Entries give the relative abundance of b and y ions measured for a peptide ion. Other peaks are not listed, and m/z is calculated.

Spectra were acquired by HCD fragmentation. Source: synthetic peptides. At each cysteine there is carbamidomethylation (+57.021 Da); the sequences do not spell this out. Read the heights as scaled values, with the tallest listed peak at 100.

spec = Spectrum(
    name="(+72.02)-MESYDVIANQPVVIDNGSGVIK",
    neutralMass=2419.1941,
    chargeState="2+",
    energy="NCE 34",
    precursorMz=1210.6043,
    ms2={147.113: (33, "y1"), 260.197: (35, "y2"), 674.383: (33, "y7"), 789.410: (62, "y8"), 902.494: (43, "y9"), 1001.563: (36, "y10"), 1197.684: (100, "y12"), 1439.785: (38, "y14"), 1510.822: (39, "y15")}
)

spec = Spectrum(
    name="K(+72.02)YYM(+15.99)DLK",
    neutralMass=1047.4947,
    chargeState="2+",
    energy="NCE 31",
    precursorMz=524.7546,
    ms2={147.113: (100, "y1"), 260.197: (53, "y2"), 337.646: (2, "b4^2"), 343.165: (8, "y5^2"), 364.187: (12, "b2"), 375.224: (24, "y3"), 395.160: (1, "b5^2"), 451.702: (14, "b6^2"), 522.259: (9, "y4"), 527.250: (21, "b3"), 674.285: (15, "b4"), 685.323: (50, "y5"), 789.312: (12, "b5"), 848.386: (27, "y6"), 902.396: (1, "b6")}
)

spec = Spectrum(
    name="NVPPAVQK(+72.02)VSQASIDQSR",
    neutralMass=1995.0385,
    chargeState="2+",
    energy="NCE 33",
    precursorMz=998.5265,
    ms2={175.119: (4, "y1"), 214.119: (4, "b2"), 262.151: (1, "y2"), 311.171: (2, "b3"), 390.210: (11, "y3"), 479.261: (1, "b5"), 505.237: (3, "y4"), 578.330: (1, "b6"), 618.321: (1, "y5"), 705.353: (4, "y6"), 709.865: (1, "y12^2"), 776.390: (5, "y7"), 843.444: (7, "y15^2"), 891.971: (100, "y16^2"), 904.448: (4, "y8"), 991.480: (16, "y9"), 1090.549: (13, "y10"), 1290.665: (9, "y11"), 1418.723: (12, "y12"), 1517.792: (6, "y13"), 1588.829: (2, "y14"), 1685.882: (7, "y15"), 1782.934: (5, "y16")}
)

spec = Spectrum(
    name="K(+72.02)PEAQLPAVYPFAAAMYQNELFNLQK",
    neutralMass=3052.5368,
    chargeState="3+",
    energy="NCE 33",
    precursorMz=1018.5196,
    ms2={147.113: (46, "y1"), 275.171: (14, "y2"), 298.176: (55, "b2"), 325.187: (21, "y5^2"), 388.255: (16, "y3"), 502.298: (37, "y4"), 649.367: (24, "y5"), 739.398: (60, "b6"), 1005.536: (27, "y8"), 1006.557: (74, "b9"), 1109.554: (42, "y19^2"), 1169.620: (100, "b10"), 1276.630: (22, "b22^2"), 1296.658: (23, "y10")}
)

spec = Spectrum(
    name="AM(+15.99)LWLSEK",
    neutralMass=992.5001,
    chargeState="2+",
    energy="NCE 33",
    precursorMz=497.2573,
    ms2={147.113: (44, "y1"), 219.080: (62, "b2"), 276.155: (13, "y2"), 331.679: (1, "y5^2"), 332.164: (16, "b3"), 363.187: (69, "y3"), 461.739: (5, "y7^2"), 476.271: (50, "y4"), 518.243: (4, "b4"), 631.327: (1, "b5"), 662.351: (64, "y5"), 718.359: (2, "b6"), 775.435: (100, "y6"), 922.470: (10, "y7")}
)

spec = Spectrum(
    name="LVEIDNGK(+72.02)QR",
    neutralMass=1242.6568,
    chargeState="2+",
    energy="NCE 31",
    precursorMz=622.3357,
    ms2={175.119: (49, "y1"), 213.160: (97, "b2"), 303.178: (16, "y2"), 337.683: (1, "y5^2"), 342.202: (49, "b3"), 451.738: (7, "y7^2"), 455.286: (1, "b4"), 471.251: (2, "b8^2"), 503.294: (9, "y3"), 516.259: (1, "y8^2"), 560.315: (22, "y4"), 565.794: (1, "y9^2"), 674.358: (43, "y5"), 684.356: (2, "b6"), 789.385: (84, "y6"), 902.469: (68, "y7"), 1031.512: (100, "y8"), 1130.580: (7, "y9")}
)

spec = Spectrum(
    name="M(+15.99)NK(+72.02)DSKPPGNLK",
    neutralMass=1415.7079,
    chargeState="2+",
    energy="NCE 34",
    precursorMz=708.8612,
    ms2={147.113: (12, "y1"), 260.197: (7, "y2"), 262.086: (7, "b2"), 431.261: (3, "y4"), 462.202: (15, "b3"), 528.314: (13, "y5"), 577.229: (6, "b4"), 578.322: (6, "y10^2"), 625.367: (100, "y6"), 635.344: (5, "y11^2"), 753.462: (8, "y7"), 840.494: (14, "y8"), 955.521: (25, "y9"), 1155.637: (12, "y10"), 1269.680: (3, "y11")}
)

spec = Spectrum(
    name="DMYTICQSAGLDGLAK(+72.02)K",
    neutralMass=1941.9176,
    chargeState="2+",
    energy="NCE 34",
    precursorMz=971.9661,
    ms2={147.113: (34, "y1"), 247.075: (100, "b2"), 347.229: (67, "y2"), 410.138: (42, "b3"), 418.266: (64, "y3"), 511.186: (47, "b4"), 531.350: (13, "y4"), 588.372: (91, "y5"), 703.398: (54, "y6"), 816.483: (19, "y7"), 873.504: (79, "y8"), 944.541: (45, "y9"), 1031.573: (85, "y10"), 1159.632: (20, "y11")}
)

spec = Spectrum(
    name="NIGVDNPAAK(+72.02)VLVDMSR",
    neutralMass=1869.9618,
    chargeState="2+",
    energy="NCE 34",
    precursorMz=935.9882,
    ms2={175.119: (100, "y1"), 228.134: (69, "b2"), 285.156: (68, "b3"), 393.191: (24, "y3"), 720.371: (27, "y6"), 819.439: (19, "y7"), 1019.555: (49, "y8"), 1052.537: (50, "b10"), 1090.593: (30, "y9"), 1161.630: (37, "y10"), 1258.682: (79, "y11"), 1487.752: (45, "y13")}
)

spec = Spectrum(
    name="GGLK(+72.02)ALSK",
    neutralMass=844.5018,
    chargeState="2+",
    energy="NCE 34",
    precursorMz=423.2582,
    ms2={115.050: (10, "b2"), 147.113: (87, "y1"), 228.134: (11, "b3"), 234.145: (79, "y2"), 309.695: (9, "y5^2"), 347.229: (34, "y3"), 366.237: (11, "y6^2"), 418.266: (75, "y4"), 428.250: (7, "b4"), 499.287: (5, "b5"), 612.372: (2, "b6"), 618.382: (100, "y5"), 731.466: (13, "y6"), 788.488: (2, "y7")}
)